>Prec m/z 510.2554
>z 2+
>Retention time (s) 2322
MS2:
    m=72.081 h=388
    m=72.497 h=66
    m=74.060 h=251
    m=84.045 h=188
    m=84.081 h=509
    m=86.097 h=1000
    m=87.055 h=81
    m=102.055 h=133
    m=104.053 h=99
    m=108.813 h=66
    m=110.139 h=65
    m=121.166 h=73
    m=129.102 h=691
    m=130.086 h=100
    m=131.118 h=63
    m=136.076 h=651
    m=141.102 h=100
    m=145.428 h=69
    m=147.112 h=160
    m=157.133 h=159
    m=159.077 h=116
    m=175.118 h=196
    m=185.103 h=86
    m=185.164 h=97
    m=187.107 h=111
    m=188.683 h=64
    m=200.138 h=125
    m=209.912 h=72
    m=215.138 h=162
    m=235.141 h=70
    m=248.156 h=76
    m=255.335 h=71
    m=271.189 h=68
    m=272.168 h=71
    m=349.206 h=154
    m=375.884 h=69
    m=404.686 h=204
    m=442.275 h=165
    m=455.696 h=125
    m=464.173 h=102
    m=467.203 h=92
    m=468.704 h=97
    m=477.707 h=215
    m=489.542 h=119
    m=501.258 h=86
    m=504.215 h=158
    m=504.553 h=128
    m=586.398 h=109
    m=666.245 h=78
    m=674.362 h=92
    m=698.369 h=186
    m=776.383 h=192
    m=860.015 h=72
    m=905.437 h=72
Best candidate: TGYSYVTTK
Match confidence: 0.99
Other possibilities: none found
Chemical formula: C46H70N10O16
Calculated mass: 1018.4971 Da
Precursor mass error: -0.9 ppm
Share of listed intensity explained: 37%
Bonds covered: 5 of 8
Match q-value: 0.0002
Source protein: Alkaline phosphatase 4 (BATR1942_02305, A0ABM5LUH3)
Protein's organism: Bacillus atrophaeus
Precursor neutral mass: 1018.496 Da
Residues the ladder does not order: T1-G2, S4-V6
What each peak is:
72.081	imm. V
74.060	a1
84.081	imm. K-NH3
129.102	y1-H2O
130.086	y1-NH3
136.076	imm. Y
147.112	y1
159.077	b2
248.156	y2
349.206	y3
698.369	y6

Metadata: Organism(s): Bacillus atrophaeus ATCC 9372. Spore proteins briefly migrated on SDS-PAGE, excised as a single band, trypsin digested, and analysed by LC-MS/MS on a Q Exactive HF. Recorded for this sample: strain: ATCC 9372; material: spores; extract: SDS-PAGE single band, trypsin digest. Protease used: trypsin. Run on Q Exactive HF.